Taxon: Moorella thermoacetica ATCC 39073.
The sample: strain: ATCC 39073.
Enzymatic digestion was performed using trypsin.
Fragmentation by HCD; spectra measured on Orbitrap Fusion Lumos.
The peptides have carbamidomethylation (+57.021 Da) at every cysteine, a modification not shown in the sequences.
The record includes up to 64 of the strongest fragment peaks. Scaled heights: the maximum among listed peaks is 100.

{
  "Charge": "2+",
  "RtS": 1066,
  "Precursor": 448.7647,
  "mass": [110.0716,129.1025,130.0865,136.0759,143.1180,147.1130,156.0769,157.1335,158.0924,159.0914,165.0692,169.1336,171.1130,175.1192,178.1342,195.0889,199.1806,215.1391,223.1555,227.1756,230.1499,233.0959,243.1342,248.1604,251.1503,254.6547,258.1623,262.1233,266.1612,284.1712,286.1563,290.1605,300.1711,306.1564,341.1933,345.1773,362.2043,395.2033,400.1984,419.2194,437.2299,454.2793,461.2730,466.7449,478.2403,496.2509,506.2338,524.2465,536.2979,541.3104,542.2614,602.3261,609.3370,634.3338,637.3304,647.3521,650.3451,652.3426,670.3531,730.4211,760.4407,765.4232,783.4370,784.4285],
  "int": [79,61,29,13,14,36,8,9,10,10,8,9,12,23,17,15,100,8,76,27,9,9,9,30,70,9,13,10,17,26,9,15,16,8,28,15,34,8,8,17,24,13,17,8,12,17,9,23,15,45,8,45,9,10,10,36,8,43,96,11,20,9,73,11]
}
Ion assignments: {"imm H": 110.0716, "y1-H2O": 129.1025, "y1-NH3": 130.0865, "LG-CO internal": 143.1180, "y1": 147.1130, "LG internal": 171.1130, "GH internal": 195.0889, "a2": 199.1806, "LE-CO internal": 215.1391, "b2": 227.1756, "LE internal": 243.1342, "y2-H2O": 266.1612, "y2": 284.1712, "y3": 341.1933, "SLGH internal": 395.2033, "y4": 454.2793, "y5": 541.3104, "y6-H2O": 652.3426, "y6": 670.3531, "y7-H2O": 765.4232, "y7": 783.4370}
ID: ILESLGHK (99%)
Error: +2.4 ppm
Bonds covered: 7 of 7
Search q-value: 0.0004
Residues the ladder does not order: none
Another precursor seems to contribute: HLWVNTK, 2+, precursor 449.25. Ions: y2 248.1604, b2 251.1503, y3 362.2043, b3 437.2299, y4 461.2730, b4 536.2979, y5 647.3521, b5 650.3451, y6 760.4407